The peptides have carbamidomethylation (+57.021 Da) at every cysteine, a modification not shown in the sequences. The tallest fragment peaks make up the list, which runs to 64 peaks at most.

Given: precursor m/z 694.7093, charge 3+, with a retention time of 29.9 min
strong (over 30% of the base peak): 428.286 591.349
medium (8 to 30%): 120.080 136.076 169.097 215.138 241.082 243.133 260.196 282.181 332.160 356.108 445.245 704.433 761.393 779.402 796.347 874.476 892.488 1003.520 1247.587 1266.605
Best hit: ELQVHTALEEDILYPAIK
Chance of being right: 90%
Elemental formula: C95H152N22O30
Monoisotopic mass: 2081.1045 Da
Precursor mass error: +0.8 ppm
Matched intensity: 87%
Cleavages seen: 7 of 17
What each peak is: 136.076: immonium Y; 169.097: internal PA; 215.138: a2; 243.133: b2; 260.196: y2; 282.181: internal PAI; 332.160: internal YPA; 428.286: y4; 445.245: internal LYPA; 591.349: y5; 704.433: y6; 761.393: b7-H2O; 779.402: b7; 874.476: b8-H2O; 892.488: b8; 1003.520: b9-H2O; 1247.587: b11-H2O

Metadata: The sample: material: biological traces on historical clothing; extract: SDS-PAGE single band, trypsin digest. The peptides come from proteins digested with trypsin. Acquisition instrument: Orbitrap Astral.